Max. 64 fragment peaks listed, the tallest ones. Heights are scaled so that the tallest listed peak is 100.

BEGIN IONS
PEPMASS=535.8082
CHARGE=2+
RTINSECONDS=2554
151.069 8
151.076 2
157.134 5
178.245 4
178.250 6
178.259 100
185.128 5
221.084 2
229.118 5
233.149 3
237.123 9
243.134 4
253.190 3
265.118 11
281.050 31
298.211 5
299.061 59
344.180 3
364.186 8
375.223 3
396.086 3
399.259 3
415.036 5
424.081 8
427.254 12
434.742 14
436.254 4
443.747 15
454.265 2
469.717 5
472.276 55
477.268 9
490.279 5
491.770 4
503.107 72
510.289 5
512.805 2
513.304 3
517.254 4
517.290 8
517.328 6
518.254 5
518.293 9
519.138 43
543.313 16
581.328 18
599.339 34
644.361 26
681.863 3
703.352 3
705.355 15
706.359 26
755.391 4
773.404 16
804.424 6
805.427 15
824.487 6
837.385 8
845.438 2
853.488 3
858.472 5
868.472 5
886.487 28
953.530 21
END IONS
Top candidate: AILETAPKEV
How sure: 0.99
Elemental formula: C48H83N11O16
Monoisotopic mass: 1069.6019 Da
Cleavages seen: 8 of 9
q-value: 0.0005
Protein's organism: Homo sapiens
Residues whose order the peaks leave open: A1-I2
Peak identities: 375.22 -> y3; 472.28 -> y4; 543.31 -> y5; 644.36 -> y6; 773.40 -> y7; 886.49 -> y8; 443.75 -> y8++; 185.13 -> b2; 298.21 -> b3; 427.25 -> b4; 599.34 -> b6; 824.49 -> b8; 953.53 -> b9; 477.27 -> b9++; 229.12 -> y2-H2O; 454.27 -> y4-H2O; 755.39 -> y7-H2O; 868.47 -> y8-H2O; 434.74 -> y8-H2O++; 510.29 -> b5-H2O; 581.33 -> b6-H2O; 157.13 -> a2; 399.26 -> a4; 344.18 -> int. LET

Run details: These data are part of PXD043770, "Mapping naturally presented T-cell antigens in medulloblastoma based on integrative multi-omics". Origin (species): Homo sapiens. No digest: the peptides were measured without adding a protease. Spectra were recorded on Orbitrap Fusion Lumos using CID fragmentation.